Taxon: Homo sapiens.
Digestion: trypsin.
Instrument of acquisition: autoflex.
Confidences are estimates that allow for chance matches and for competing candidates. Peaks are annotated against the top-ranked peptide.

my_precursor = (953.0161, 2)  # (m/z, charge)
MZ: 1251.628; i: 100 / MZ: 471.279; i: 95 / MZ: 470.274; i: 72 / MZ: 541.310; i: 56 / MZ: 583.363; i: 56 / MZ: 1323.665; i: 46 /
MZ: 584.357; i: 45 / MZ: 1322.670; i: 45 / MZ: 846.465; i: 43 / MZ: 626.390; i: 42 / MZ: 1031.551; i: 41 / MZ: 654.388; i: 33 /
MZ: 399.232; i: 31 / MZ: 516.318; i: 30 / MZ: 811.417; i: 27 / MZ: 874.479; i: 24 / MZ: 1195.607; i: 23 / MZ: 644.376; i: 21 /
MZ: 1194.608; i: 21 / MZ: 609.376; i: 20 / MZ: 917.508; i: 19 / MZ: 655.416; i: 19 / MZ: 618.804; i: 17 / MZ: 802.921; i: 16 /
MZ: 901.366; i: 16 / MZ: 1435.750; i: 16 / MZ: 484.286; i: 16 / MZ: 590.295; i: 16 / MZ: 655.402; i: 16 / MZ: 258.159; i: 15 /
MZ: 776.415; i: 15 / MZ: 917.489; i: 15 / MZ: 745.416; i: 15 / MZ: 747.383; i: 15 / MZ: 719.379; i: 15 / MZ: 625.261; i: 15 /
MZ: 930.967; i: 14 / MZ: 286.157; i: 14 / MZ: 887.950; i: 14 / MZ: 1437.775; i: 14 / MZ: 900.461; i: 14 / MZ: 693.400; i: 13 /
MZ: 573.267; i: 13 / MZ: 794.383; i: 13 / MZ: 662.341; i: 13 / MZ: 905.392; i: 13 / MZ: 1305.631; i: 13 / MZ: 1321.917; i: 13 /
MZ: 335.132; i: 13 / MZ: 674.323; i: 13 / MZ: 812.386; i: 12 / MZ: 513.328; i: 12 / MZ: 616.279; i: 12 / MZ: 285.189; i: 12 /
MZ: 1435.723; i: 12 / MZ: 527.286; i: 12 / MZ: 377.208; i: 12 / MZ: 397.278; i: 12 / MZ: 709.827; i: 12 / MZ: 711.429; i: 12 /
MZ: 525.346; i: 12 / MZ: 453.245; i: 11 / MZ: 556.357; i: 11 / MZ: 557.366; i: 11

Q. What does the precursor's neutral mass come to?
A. 1904.018 Da, where the mass equals 2 times (m/z − 1.00728).

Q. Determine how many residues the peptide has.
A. It contains 17 residues.

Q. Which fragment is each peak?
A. {"y4": 516.318, "y5 +Q": 644.376, "y6 +T": 745.416, "y7 +T": 846.465, "y8 +A": 917.508, "y9 +N": 1031.551, "y10 +Y": 1194.608, "y11 +G": 1251.628, "y12 +A": 1322.670, "y13 +L": 1435.750, "y14²⁺ +W": 811.417, "y16²⁺ +IV": 917.489, "b4": 470.274, "b5 +L": 583.363, "b6 +A": 654.388, "b7 +G": 711.429, "b8 +Y": 874.479, "y8-NH3": 900.461, "y12-NH3": 1305.631, "y14-NH3²⁺": 802.921, "b7-H2O": 693.400, "int VW-CO": 258.159, "int VW": 286.157, "int GYN": 335.132, "y10 iso1": 1195.607, "y12 iso1": 1323.665}

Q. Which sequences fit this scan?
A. AIVWLAGYNATTQEIVR - 99%

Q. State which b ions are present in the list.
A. b4, b5, b6, b7 and b8.

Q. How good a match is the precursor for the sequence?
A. The error is +1.1 ppm, given a calculated m/z of 953.0151.

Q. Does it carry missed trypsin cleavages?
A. Missed cleavages: none.